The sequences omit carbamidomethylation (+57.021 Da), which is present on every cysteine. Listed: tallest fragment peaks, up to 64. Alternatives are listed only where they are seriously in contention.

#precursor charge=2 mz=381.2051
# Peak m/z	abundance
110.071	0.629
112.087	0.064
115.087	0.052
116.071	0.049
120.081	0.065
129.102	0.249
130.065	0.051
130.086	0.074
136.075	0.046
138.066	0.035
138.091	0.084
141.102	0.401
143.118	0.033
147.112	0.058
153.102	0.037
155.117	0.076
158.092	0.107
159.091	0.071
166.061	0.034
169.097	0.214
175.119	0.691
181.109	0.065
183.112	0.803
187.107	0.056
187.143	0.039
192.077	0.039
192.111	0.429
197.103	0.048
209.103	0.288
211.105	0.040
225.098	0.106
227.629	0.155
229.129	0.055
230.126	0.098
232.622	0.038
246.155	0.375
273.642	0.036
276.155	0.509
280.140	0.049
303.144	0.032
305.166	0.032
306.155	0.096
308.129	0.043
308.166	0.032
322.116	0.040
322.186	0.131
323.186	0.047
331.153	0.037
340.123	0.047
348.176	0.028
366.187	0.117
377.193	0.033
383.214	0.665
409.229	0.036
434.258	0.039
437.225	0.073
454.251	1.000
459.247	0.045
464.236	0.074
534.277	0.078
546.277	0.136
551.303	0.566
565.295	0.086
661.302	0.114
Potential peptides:
  (-17.03)-QVPAHAR [near certain]
Elemental formula: C33H52N12O9
Theoretical neutral mass: 760.3980 Da
Share of listed intensity explained: 71%
Observed mass: 760.396 Da
Residues the ladder does not order: Q1-V2
Annotation:
H immonium: 110.071
R-NH3 immonium: 112.087
int PA-CO: 141.102
y1-NH3: 158.092
int PA: 169.097
y1: 175.119
int AH-CO: 181.109
a2: 183.112
int AH: 209.103
b2: 211.105
y4²⁺: 227.629
y2-NH3: 229.129
y2: 246.155
y5²⁺: 276.155
int AHA: 280.140
int PAH: 306.155
y3-NH3: 366.187
int PAHA: 377.193
y3: 383.214
y4-NH3: 437.225
y4: 454.251
y5-NH3: 534.277
y5: 551.303

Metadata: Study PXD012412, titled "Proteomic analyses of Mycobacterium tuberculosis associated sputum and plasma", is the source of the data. The study covers Mycobacterium tuberculosis and Homo sapiens. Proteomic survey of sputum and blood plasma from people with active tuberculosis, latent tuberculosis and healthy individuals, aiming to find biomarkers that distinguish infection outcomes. Sample conditions: material: blood plasma; extract: FASP tryptic digest. Peptides were produced with trypsin as the protease. Acquisition: HCD on Q Exactive.